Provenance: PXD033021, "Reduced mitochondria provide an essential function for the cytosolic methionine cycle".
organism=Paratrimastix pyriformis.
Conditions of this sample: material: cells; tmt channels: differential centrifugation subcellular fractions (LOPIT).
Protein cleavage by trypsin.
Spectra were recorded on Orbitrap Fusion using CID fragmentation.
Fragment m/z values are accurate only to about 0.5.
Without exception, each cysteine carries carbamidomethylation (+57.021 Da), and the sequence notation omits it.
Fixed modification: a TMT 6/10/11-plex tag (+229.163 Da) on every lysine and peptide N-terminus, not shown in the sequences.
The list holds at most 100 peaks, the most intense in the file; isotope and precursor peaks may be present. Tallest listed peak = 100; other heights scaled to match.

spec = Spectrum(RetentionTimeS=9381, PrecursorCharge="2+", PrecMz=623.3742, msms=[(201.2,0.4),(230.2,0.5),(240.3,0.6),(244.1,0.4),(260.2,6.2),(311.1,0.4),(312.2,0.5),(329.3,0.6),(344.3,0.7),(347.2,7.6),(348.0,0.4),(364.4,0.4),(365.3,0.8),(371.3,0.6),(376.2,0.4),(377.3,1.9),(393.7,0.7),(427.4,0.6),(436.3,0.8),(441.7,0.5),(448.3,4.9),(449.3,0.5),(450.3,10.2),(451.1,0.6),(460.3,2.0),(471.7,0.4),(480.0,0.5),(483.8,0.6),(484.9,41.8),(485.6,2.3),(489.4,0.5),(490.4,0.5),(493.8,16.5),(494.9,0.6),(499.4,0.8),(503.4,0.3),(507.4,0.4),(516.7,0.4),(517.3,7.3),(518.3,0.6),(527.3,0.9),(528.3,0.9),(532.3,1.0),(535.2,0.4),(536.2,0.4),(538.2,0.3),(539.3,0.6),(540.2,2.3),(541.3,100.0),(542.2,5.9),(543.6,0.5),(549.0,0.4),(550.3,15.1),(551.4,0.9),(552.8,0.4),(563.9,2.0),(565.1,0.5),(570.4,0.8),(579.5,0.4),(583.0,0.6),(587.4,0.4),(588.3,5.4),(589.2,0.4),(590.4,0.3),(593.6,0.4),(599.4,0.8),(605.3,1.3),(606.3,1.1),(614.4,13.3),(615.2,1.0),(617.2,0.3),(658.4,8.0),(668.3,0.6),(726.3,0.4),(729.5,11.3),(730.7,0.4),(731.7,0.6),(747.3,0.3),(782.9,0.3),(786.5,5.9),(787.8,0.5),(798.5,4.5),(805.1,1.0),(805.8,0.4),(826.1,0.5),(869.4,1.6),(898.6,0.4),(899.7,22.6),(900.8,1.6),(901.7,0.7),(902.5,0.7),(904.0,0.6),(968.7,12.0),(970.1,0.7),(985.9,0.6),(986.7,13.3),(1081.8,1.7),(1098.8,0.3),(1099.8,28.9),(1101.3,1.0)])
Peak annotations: 260.2 y(2) +LQ | 347.2 y(3) +S | 588.3 y(6) +AGL | 798.5 y(8) +PL | 448.3 b(2) +FA | 658.4 b(4) +PL | 729.5 b(5) +A | 786.5 b(6) +G | 899.7 b(7) +L | 986.7 b(8) +S | 1099.8 b(9) +L | 968.7 b(8)-H2O | 614.4 precursor-H2O++ | 449.3 b(2) 13C | 589.2 y(6) 13C | 900.8 b(7) 13C
Proposed peptides:
#1 FAPLAGLSLQ [99%]
Modifications: only the fixed ones
Precursor error: +0.5 ppm
Intensity explained: 37%
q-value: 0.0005
Source protein: Glycine--tRNA ligase 1 (PAPYR_6672, A0ABQ8UJW9)
Residues: 80-89
Cleavage: one end was not made by the enzyme
Order taken from the database: F1-A2, P3-L4